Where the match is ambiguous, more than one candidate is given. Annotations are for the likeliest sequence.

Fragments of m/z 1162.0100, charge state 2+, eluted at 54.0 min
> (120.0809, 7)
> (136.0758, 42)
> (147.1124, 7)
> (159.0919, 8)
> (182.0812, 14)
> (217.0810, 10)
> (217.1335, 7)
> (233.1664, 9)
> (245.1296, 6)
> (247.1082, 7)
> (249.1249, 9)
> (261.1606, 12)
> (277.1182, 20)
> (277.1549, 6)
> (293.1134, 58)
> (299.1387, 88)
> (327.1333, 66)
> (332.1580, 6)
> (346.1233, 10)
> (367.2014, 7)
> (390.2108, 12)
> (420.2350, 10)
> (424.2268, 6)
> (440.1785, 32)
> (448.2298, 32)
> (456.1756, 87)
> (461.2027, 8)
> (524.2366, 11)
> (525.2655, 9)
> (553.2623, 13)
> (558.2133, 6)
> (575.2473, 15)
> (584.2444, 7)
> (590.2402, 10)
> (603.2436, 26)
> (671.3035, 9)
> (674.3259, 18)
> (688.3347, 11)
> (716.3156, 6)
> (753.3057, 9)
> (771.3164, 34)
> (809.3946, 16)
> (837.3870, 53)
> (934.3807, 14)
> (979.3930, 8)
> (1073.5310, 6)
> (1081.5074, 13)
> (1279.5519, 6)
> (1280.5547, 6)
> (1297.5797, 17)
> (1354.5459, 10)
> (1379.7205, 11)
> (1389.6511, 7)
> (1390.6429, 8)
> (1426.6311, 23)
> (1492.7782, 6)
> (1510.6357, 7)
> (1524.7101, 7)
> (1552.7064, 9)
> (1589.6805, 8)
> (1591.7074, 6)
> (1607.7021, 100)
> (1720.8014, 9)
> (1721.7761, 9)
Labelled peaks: 182.0812 y1, 771.3164 y6, 934.3807 y7, 1354.5459 y11, 1510.6357 y13, 1607.7021 y14, 1720.8014 y15, 327.1333 b2, 456.1756 b3, 603.2436 b4, 1389.6511 b12, 1552.7064 b13, 293.1134 y2-H2O, 753.3057 y6-H2O, 1589.6805 y14-H2O, 299.1387 a2, 575.2473 a4, 1524.7101 a13, 217.0810 internal-SE, 217.1335 internal-PF-CO, 233.1664 internal-FL-CO, 245.1296 internal-PF, 249.1249 internal-EF-CO, 261.1606 internal-FL, 277.1182 internal-EF, 332.1580 internal-PFS, 346.1233 internal-SEE, 440.1785 internal-YEF, 448.2298 internal-PGVGH, 461.2027 internal-PFSE, 553.2623 internal-YEFL, 590.2402 internal-PFSEE, 120.0809 imm(F), 136.0758 imm(Y), 1390.6429 b12 13C
Likeliest peptide: YYEFLPGVGHPEYPFSEEY, probability 99%
Mods: none; Elemental formula: C113H143N21O33; Precursor mass error: -4.4 ppm; Cleavages seen: 9 of 18; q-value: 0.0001; Species: Bos taurus; Order not shown by the fragments: G7-V8, G9-E12, P14-E18

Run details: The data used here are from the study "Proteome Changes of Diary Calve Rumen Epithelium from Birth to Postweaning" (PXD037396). Source organism: Bos taurus. Conditions of this sample: strain: Holstein; material: rumen epithelium. For digestion, trypsin was used. The measurements used Q Exactive HF as the mass spectrometer and HCD for fragmentation.